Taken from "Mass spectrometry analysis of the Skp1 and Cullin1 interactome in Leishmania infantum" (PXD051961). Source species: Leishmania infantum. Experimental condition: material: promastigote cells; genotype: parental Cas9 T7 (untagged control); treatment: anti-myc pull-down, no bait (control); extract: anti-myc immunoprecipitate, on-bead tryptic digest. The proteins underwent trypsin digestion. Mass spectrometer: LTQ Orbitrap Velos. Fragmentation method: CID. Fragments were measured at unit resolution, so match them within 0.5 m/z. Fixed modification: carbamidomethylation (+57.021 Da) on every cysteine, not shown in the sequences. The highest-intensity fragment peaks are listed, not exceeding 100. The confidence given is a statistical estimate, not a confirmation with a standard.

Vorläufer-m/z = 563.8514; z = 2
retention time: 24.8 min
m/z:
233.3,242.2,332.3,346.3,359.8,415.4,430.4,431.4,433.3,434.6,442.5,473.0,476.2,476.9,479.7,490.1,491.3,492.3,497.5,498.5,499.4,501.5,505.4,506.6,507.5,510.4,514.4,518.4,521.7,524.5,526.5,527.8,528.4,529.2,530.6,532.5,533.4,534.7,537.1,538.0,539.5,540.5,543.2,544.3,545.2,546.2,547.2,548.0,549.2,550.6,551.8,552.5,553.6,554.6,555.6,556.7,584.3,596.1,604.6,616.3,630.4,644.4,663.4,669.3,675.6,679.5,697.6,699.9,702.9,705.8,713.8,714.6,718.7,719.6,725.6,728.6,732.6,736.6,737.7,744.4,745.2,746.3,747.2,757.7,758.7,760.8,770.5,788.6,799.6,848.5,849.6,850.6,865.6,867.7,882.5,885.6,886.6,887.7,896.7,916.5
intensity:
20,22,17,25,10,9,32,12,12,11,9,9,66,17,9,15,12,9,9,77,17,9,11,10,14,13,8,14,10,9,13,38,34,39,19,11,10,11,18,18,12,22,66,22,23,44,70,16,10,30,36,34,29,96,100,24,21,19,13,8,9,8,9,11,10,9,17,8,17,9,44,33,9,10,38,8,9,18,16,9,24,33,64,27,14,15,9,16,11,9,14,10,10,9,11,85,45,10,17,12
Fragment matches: 430.4: y4, 543.2: y5, 757.7: y7, 885.6: y8, 242.2: b2, 584.3: b5, 697.6: b6, 679.5: b6-18, 554.6: prec-18^2+, 431.4: y4 13C, 544.3: y5 13C, 758.7: y7 13C, 886.6: y8 13C
Likeliest peptide: LQQTLLGVVR
How sure: highly likely
Theoretical neutral mass: 1125.6870 Da | Error: +1.1 ppm | Share of listed intensity explained: 22% | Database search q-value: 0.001 | Protein match: Tetratricopeptide_repeat_-_putative (LINF_210010900, A0A6L0XCD5) | Protein positions: 476-485 | Organism: Leishmania infantum | Order not fixed by the main ion series: L1-Q2, T4-L5, G7-R10